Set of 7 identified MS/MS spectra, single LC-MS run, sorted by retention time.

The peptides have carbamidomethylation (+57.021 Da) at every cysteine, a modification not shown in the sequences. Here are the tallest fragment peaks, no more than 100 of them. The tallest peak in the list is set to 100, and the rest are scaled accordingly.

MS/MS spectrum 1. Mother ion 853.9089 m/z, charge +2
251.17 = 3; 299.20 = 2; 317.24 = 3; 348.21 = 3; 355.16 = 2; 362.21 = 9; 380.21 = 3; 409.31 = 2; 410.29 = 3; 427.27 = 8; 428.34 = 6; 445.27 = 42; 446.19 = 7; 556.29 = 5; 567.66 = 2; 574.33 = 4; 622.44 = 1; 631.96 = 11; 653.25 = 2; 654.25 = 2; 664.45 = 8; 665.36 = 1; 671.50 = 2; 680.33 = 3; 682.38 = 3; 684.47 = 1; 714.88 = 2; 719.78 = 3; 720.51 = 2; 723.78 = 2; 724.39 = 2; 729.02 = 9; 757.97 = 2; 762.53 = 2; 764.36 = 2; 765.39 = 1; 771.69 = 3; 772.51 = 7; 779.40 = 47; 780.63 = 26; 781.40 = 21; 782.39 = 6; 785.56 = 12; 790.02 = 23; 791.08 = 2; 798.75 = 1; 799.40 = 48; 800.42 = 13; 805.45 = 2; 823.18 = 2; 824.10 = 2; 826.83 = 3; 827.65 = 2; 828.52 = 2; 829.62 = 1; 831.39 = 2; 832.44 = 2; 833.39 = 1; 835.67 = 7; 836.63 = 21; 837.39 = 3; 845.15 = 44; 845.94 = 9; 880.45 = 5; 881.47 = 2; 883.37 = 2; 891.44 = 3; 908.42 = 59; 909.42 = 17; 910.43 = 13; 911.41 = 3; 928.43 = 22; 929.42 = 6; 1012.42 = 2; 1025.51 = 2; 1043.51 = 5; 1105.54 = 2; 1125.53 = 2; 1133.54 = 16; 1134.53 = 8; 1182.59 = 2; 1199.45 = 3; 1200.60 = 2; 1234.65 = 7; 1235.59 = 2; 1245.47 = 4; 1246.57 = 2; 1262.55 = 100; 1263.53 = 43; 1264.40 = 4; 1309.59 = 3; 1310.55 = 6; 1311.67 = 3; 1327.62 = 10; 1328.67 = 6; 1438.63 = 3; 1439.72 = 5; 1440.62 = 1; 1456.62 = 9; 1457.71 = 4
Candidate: HLEQRDEPQEPSNK
Match confidence: very strong
Stretches of unproven order: Q4-R5, P8-Q9, S12-K14
Explained peaks: 251.17 b2, 348.21 y3, 362.21 b3-18, 380.21 b3, 427.27 y4-18, 445.27 y4, 446.19 y4 iso1, 556.29 y5-18, 574.33 y5, 631.96 b10(2+), 729.02 y12(2+), 779.40 b6, 785.56 y13(2+), 799.40 y7, 800.42 y7 iso1, 845.15 parent-18(2+), 880.45 a7, 891.44 b7-17, 908.42 b7, 909.42 b7 iso1, 928.43 y8, 929.42 y8 iso1, 1025.51 y9-18, 1043.51 y9, 1133.54 b9, 1134.53 b9 iso1, 1182.59 y10-17, 1234.65 a10, 1245.47 b10-17, 1246.57 b10-17 iso1, 1262.55 b10, 1263.53 b10 iso1, 1309.59 y11-18, 1310.55 y11-17, 1311.67 y11-17 iso1, 1327.62 y11, 1328.67 y11 iso1, 1438.63 y12-18, 1439.72 y12-17, 1440.62 y12-17 iso1, 1456.62 y12, 1457.71 y12 iso1

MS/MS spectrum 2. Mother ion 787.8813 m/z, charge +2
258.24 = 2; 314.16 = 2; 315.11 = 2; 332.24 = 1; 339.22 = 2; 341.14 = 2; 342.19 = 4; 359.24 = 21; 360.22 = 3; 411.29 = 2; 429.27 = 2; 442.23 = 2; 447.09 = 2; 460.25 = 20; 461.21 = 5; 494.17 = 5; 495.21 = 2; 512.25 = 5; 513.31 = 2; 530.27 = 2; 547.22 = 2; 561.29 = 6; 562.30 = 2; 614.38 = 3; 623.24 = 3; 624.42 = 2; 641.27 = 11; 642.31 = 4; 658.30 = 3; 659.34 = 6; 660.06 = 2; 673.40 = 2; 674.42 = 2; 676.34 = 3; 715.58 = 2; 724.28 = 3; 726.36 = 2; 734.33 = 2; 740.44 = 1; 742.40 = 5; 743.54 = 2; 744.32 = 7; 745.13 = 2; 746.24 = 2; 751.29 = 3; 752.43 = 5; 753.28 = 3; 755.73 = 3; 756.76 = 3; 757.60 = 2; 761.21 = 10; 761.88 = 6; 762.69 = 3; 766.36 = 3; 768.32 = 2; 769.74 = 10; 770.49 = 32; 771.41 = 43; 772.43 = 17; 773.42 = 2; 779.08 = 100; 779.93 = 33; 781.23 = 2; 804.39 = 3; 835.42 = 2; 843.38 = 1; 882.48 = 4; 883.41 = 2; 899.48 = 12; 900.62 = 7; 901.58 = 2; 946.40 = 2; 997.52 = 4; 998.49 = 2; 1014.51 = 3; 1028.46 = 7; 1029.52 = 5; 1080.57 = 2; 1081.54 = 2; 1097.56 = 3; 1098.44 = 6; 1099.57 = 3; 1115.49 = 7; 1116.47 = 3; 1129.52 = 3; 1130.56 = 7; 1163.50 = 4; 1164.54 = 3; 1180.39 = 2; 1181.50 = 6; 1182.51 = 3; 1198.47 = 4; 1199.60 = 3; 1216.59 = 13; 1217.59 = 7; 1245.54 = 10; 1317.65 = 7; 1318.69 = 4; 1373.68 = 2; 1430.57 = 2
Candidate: QETSTEQPLTTPDK
Match confidence: very strong
Stretches of unproven order: Q1-E2, T3-S4, T11-K14
Explained peaks: 258.24 b2, 359.24 y3 or b3, 460.25 y4, 461.21 y4 iso1, 530.27 b5-17, 547.22 b5, 561.29 y5, 562.30 y5 iso1, 658.30 b6-18, 674.42 y6, 676.34 b6, 771.41 y7, 772.43 y7 iso1, 779.08 parent-18(2+), 804.39 b7, 882.48 y8-17, 899.48 y8, 900.62 y8 iso1, 997.52 b9-17, 998.49 b9-17 iso1, 1014.51 b9, 1028.46 y9, 1029.52 y9 iso1, 1097.56 b10-18, 1098.44 b10-17, 1099.57 b10-17 iso1, 1115.49 b10, 1116.47 b10 iso1, 1129.52 y10, 1216.59 y11 or b11, 1317.65 y12, 1318.69 y12 iso1

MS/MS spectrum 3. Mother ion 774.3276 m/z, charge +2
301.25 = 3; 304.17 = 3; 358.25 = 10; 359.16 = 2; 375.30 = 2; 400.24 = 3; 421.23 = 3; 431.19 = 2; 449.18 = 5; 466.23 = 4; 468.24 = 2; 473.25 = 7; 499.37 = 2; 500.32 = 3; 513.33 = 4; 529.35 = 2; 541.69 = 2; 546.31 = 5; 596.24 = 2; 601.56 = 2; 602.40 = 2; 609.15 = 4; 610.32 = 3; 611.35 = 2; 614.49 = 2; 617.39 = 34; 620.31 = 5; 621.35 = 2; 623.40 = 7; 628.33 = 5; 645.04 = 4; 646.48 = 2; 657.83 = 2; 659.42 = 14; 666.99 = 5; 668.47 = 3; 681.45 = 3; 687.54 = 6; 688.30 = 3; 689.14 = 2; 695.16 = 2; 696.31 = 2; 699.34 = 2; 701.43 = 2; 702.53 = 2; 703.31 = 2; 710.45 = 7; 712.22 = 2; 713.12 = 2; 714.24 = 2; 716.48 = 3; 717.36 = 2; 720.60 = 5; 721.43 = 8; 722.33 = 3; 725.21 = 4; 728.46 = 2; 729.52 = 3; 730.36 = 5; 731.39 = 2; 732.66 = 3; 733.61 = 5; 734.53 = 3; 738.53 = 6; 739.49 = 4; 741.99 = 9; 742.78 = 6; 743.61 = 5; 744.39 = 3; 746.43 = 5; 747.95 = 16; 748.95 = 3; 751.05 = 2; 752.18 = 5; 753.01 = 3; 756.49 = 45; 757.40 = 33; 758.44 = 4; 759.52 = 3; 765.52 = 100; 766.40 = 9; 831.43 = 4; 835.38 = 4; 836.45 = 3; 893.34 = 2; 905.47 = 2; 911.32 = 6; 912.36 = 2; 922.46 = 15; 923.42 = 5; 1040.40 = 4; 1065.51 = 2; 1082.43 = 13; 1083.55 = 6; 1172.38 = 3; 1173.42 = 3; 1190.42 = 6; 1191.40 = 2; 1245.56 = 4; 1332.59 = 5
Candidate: QSSYCSNTFDGPGK
Match confidence: very strong
Stretches of unproven order: Q1-S2, P12-K14
Explained peaks: 301.25 y3, 358.25 y4, 359.16 y4 iso1, 449.18 b4-17, 466.23 b4, 473.25 y5, 609.15 b5-17, 620.31 y6, 621.35 y6 iso1, 703.31 y7-18, 721.43 y7, 722.33 y7 iso1, 765.52 parent-18(2+), 835.38 y8, 911.32 b8-17, 912.36 b8-17 iso1, 922.46 y9, 923.42 y9 iso1, 1065.51 y10-17, 1082.43 y10, 1083.55 y10 iso1, 1172.38 b10-18, 1173.42 b10-17, 1190.42 b10, 1191.40 b10 iso1, 1245.56 y11, 1332.59 y12

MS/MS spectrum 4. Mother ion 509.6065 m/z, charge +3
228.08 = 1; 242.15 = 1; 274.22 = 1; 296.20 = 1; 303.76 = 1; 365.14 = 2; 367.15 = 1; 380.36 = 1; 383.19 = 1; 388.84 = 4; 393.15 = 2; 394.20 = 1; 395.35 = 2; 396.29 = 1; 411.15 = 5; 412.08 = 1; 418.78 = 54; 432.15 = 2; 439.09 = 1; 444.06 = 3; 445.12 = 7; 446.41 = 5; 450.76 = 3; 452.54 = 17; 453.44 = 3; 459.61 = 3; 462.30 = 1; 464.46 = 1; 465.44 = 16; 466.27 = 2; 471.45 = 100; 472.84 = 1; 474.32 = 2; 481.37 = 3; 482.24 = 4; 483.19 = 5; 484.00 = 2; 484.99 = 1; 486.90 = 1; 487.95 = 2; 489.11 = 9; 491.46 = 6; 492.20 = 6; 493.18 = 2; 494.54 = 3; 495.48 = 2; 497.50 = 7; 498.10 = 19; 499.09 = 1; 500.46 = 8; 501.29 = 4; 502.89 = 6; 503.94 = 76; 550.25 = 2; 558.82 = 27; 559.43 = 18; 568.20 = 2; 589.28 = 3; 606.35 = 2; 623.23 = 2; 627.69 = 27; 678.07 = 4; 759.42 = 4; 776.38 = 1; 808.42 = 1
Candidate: DGTHVLQGLSSRTR
Match confidence: very strong
Stretches of unproven order: V5-Q7, G8-S11, R12-R14
Explained peaks: 388.84 y7(2+), 393.15 b4-18, 411.15 b4, 412.08 b4 iso1, 418.78 y11(3+), 432.15 y3, 465.44 y13-18(3+), 471.45 y13(3+), 492.20 b5-18, 493.18 b5-18 iso1, 503.94 parent-18(3+), 558.82 y10(2+), 589.28 y5-17, 627.69 y11(2+), 678.07 y12(2+)

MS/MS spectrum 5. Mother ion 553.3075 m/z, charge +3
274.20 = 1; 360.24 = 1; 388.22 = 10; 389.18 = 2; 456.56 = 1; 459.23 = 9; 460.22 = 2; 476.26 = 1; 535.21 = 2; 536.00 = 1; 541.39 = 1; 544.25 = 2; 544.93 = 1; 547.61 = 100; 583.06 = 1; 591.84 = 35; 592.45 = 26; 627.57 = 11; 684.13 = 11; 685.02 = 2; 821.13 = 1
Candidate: QYLAPRPVEQSTIR
Match confidence: strong
Stretches of unproven order: Q1-Y2, A4-R14
Explained peaks: 388.22 b3-17, 459.23 b4-17 or y4-17, 547.61 parent-18(3+), 591.84 y10(2+) or b10(2+), 627.57 y11(2+), 684.13 y12(2+)

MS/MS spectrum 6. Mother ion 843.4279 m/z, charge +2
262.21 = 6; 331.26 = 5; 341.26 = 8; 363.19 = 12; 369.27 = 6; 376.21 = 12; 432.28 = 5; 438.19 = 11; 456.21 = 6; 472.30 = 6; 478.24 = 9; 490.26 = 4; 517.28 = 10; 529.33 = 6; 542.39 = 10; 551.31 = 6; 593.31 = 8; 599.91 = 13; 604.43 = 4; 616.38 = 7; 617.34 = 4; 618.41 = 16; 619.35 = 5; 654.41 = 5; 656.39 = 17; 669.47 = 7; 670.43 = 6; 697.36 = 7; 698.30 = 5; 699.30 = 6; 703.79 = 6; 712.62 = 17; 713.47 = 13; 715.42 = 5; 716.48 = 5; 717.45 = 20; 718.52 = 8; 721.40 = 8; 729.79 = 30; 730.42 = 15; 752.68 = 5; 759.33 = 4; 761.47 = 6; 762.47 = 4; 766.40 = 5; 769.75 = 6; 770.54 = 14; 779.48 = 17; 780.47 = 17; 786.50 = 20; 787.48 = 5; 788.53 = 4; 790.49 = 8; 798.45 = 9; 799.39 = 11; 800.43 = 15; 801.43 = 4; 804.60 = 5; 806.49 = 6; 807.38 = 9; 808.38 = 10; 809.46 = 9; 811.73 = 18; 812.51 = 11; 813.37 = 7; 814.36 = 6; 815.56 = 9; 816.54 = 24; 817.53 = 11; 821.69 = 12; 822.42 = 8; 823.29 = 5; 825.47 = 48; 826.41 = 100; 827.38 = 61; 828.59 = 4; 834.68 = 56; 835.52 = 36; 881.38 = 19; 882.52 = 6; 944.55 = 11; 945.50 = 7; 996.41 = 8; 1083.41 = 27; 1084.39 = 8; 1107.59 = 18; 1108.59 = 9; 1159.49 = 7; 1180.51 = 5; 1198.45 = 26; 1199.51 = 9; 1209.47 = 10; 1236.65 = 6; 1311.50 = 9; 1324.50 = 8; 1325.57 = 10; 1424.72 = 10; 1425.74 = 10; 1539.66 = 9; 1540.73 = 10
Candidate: FNSTEYQVVTRVDK
Match confidence: very strong
Stretches of unproven order: F1-S3, V12-D13
Explained peaks: 331.26 b3-18, 432.28 b4-18, 517.28 y4, 551.31 a5, 618.41 y5, 619.35 y5 iso1, 669.47 y11(2+), 717.45 y6, 718.52 y6 iso1, 798.45 y7-18, 816.54 y7, 817.53 y7 iso1, 834.68 parent-18(2+), 944.55 y8, 945.50 y8 iso1, 1107.59 y9, 1108.59 y9 iso1, 1236.65 y10, 1325.57 b11, 1424.72 y12 or b12, 1539.66 b13, 1540.73 b13 iso1

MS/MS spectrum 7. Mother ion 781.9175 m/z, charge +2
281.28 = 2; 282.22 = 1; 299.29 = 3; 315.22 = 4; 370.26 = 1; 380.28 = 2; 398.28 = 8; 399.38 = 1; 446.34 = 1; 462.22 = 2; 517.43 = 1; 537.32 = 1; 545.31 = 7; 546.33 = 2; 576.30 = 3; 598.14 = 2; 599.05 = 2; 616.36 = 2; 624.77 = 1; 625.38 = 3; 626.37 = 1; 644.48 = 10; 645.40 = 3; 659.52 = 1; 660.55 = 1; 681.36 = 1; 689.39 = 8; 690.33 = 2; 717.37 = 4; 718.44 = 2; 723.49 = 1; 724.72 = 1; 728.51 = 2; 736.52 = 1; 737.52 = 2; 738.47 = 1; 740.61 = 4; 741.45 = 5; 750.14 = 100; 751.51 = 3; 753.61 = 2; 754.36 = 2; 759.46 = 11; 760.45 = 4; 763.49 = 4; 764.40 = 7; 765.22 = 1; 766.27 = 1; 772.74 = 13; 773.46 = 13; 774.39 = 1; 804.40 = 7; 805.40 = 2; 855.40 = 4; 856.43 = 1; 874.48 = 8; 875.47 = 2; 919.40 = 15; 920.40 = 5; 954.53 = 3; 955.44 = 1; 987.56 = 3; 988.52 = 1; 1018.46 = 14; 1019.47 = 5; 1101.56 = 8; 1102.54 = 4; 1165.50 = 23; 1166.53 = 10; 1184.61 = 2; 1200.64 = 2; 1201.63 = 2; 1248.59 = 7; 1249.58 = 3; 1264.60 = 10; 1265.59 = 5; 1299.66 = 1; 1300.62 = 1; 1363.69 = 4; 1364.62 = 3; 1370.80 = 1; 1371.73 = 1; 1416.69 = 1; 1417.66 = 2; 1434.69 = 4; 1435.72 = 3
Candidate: KAVVFVDDLNM(ox)PAK
Match confidence: very strong
Stretches of unproven order: P12-K14
Explained peaks: 281.28 b3-18, 299.29 b3, 315.22 y3, 398.28 b4, 399.38 b4 iso1, 462.22 y4, 545.31 b5, 546.33 b5 iso1, 576.30 y5, 644.48 b6, 645.40 b6 iso1, 689.39 y6, 690.33 y6 iso1, 741.45 b7-18, 759.46 b7, 760.45 b7 iso1, 772.74 parent-18(2+), 804.40 y7, 805.40 y7 iso1, 874.48 b8, 875.47 b8 iso1, 919.40 y8, 920.40 y8 iso1, 987.56 b9, 988.52 b9 iso1, 1018.46 y9, 1019.47 y9 iso1, 1101.56 b10, 1102.54 b10 iso1, 1165.50 y10, 1166.53 y10 iso1, 1248.59 b11, 1249.58 b11 iso1, 1264.60 y11, 1265.59 y11 iso1, 1363.69 y12, 1364.62 y12 iso1, 1434.69 y13, 1435.72 y13 iso1

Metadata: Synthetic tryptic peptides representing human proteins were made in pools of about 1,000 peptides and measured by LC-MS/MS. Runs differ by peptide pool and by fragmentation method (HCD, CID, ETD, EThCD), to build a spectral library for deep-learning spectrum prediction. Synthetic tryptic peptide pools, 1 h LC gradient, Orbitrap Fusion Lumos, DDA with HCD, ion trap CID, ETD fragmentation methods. Conditions of this sample: run type: standard; material: synthetic tryptic peptide pool. The fragmentation method was CID. Fragment masses are of low resolution, good to about 0.5 m/z. These are synthetic peptides, not a digest.